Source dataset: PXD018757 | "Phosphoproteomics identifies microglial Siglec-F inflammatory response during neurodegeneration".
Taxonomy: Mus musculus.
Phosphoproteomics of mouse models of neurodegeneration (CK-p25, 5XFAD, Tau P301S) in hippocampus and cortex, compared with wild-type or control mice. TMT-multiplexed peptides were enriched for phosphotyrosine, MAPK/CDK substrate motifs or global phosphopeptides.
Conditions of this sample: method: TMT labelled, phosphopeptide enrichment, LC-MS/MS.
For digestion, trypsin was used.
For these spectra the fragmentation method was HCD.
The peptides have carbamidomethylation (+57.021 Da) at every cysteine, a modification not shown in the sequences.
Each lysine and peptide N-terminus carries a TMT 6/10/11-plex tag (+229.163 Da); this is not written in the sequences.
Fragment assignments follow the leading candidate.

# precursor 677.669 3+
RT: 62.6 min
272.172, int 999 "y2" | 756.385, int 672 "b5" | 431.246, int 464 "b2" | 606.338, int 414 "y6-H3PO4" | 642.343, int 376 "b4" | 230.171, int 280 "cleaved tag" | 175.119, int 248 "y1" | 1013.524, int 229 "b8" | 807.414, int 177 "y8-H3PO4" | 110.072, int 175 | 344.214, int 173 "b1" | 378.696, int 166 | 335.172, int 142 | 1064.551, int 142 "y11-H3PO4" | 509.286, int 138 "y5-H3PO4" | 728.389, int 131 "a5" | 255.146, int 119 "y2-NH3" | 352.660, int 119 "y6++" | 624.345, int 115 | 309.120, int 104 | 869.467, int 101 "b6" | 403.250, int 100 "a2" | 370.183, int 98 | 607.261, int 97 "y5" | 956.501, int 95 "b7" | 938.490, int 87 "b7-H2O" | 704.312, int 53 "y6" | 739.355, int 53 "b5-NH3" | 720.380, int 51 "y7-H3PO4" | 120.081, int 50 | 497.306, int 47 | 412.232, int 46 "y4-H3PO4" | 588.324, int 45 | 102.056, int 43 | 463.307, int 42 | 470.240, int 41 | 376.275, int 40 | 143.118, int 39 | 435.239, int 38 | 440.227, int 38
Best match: NSPNNISGISNPPGT(+79.97)PR (99%)
Chemical formula: C79[13C]4H137N25[15N]O31P | Matched intensity: 81% | Backbone bonds with an ion: 11 of 16 | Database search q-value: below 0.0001 | Observed mass: 2029.985 Da